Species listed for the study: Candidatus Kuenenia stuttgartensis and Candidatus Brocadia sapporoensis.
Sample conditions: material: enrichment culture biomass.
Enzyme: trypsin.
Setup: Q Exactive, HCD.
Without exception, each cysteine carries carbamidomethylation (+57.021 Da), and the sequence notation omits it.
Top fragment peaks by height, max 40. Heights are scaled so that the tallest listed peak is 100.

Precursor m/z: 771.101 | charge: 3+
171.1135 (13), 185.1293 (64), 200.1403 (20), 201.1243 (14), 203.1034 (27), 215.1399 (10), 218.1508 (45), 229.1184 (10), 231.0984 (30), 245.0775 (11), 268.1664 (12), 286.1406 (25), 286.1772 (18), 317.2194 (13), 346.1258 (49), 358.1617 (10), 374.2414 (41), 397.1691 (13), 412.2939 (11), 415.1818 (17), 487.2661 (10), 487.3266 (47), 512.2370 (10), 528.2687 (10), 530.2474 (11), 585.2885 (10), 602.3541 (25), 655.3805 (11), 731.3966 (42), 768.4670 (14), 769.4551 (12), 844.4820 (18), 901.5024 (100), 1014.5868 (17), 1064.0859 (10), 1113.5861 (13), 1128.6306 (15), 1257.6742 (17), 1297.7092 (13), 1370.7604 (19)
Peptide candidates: {"AITEDLGLKLENIGIEDLGVAK": 0.99}
Modified residues: none; Chemical formula: C102H175N25O35; Calculated mass: 2310.2682 Da; Bonds covered: 15 of 21; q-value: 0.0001; Protein: Chaperonin GroEL (groEL, Q1PY41); Observed mass: 2310.281 Da; Order not shown by the fragments: A1-I2, E4-D5, L6-K9, A21-K22
Peak labels: y2 (218.1508), y3 (317.2194), y4 (374.2414), y5 (487.3266), y6 (602.3541), y7 (731.3966), y8 (844.4820), y9 (901.5024), y10 (1014.5868), y11 (1128.6306), y12 (1257.6742), y13 (1370.7604), y20(2+) (1064.0859), b2 (185.1293), b3 (286.1772), b5 (530.2474), b12 (1297.7092), y2-H2O (200.1403), y2-NH3 (201.1243), b3-H2O (268.1664), b5-H2O (512.2370), internal LG (171.1135), internal TE-CO (203.1034), internal IT (215.1399), internal DL (229.1184), internal TE (231.0984), internal ED (245.0775), internal DLG (286.1406), internal TED (346.1258), internal EDL (358.1617), internal LGLK (412.2939), internal EDLG (415.1818)